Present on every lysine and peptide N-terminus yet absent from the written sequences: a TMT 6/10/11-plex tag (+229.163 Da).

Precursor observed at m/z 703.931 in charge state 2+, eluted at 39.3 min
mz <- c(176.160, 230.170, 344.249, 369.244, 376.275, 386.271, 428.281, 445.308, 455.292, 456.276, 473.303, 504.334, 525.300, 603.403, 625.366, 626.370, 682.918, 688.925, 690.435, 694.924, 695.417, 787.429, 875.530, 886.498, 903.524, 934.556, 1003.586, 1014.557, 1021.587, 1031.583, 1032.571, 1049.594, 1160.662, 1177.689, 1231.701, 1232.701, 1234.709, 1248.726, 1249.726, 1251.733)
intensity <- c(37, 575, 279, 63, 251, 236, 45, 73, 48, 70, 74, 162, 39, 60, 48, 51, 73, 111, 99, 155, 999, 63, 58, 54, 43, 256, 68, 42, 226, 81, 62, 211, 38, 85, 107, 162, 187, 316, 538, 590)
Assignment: RSPFSVQK (0.99)
Mods: only the fixed ones
Monoisotopic mass: 1405.8447 Da
Share of listed intensity explained: 55%
Taxon: Drosophila melanogaster
Neutral mass: 1405.847 Da
Annotated peaks: precursor-NH3++ at 695.417; whole tag at 230.170; y6 at 934.556; y1 at 376.275; b1 at 386.271; y7 at 1021.587; y2 at 504.334; precursor-H2O++ at 694.924; y4 at 690.435; b7 at 1031.583; b2 at 473.303; a2 at 445.308; b2-NH3 at 456.276; y7-H2O at 1003.586; b5-NH3 at 787.429; y3 at 603.403; a6 at 875.530; b6-NH3 at 886.498; b2-H2O at 455.292; b6 at 903.524; b7-NH3 at 1014.557

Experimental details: Material from Drosophila melanogaster was analysed. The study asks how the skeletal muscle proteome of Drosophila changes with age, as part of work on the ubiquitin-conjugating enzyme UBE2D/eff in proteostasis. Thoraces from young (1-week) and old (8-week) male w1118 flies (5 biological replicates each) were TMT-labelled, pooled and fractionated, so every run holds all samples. Recorded for this sample: run type: fraction series; strain: w1118; material: thorax (skeletal muscle), male; mixed conditions: age 1 week and 8 weeks; fraction: 7. Proteolysis: trypsin. Precursors were fragmented using HCD; instrument: Orbitrap Fusion.